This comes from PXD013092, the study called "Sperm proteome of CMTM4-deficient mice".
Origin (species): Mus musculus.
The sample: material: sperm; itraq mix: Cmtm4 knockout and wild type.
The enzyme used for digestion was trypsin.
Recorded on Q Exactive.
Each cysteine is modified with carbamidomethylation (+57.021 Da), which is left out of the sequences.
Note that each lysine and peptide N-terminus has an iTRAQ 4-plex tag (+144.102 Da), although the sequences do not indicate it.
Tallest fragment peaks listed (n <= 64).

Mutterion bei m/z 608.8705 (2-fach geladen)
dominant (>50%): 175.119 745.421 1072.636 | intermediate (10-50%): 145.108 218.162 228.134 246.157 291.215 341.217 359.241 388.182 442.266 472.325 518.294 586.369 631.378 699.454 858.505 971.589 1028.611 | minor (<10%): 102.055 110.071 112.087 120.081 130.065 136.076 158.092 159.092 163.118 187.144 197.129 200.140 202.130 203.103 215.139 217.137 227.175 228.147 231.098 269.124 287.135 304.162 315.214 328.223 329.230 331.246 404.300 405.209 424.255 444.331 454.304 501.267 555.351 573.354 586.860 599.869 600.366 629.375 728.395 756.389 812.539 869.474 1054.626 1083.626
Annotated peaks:
y6 745.42
y1 175.12
y8 971.59
b1 246.16
y7 858.51
b4 586.37
b2 359.24
a1 218.16
whole tag 145.11
b5 699.45
LIN internal 341.22
b3 472.33
IN internal 228.13
y4 518.29
y5 631.38
y3-NH3 388.18
NILT internal 442.27
a3 444.33
y3 405.21
y6-NH3 728.40
IN-CO internal 200.14
LT internal 215.14
a2 331.25
y1-NH3 158.09
TE internal 231.10
y4-NH3 501.27
precursor-NH3++ 600.37
y2-NH3 287.14
LINI internal 454.30
y2 304.16
precursor-H2O++ 599.87
LT-H2O internal 197.13
b6 812.54
ILT internal 328.22
imm. R-NH3 112.09
LT-CO internal 187.14
imm. E 102.06
LI internal 227.18
TE-CO internal 203.10
Assignment: TLINILTER, probability 0.99
Calculated monoisotopic mass: 1215.7309 Da
Error: -3.6 ppm
Matched intensity: 71%
Bonds covered: 8 of 8
Precursor neutral mass: 1215.726 Da